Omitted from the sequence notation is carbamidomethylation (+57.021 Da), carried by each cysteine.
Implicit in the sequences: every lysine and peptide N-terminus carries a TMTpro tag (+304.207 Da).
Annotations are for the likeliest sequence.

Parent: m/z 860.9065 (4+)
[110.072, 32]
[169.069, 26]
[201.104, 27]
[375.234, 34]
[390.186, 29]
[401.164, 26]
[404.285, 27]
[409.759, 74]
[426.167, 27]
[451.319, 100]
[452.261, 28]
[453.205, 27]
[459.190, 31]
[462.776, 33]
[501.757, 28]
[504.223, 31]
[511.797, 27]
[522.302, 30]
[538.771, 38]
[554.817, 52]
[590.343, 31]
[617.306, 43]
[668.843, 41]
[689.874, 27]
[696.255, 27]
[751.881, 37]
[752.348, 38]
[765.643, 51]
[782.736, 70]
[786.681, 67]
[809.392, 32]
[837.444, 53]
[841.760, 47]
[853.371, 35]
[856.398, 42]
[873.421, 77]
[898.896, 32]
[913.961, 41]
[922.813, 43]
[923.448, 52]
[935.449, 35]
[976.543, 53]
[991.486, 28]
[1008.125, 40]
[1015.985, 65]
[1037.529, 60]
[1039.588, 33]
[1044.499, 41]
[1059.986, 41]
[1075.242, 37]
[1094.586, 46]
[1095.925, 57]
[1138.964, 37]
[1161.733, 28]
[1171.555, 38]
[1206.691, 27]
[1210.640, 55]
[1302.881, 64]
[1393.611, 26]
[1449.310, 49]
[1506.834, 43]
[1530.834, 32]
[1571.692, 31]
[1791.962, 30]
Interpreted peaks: 375.234 y3; 522.302 y4; 837.444 y7; 1037.529 y9; 976.543 b6; 751.881 b10^2+; 809.392 b11^2+; 923.448 b13^2+; 1015.985 b15^2+; 1393.611 y12-NH3; 856.398 prec-H2O^4+; 110.072 imm H
Ranking:
* ALVLDCHYPEDEVGQEDEAESDIFSIR (confidence 90%)
Chemical formula: C142[13C]7H227N35[15N]2O54S; Mass error: -2.4 ppm; Explained intensity: 20%; Protein: Complement component 1 Q subcomponent-binding protein, mitochondrial (C1QBP, Q07021); Position in protein: 181-207; Protein's organism: Homo sapiens; Neutral mass: 3439.597 Da

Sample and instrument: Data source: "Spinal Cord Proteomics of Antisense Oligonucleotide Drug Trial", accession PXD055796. Organism: Homo sapiens. The digestion used trypsin. The instrument in this experiment was Orbitrap Astral; ions were fragmented by HCD.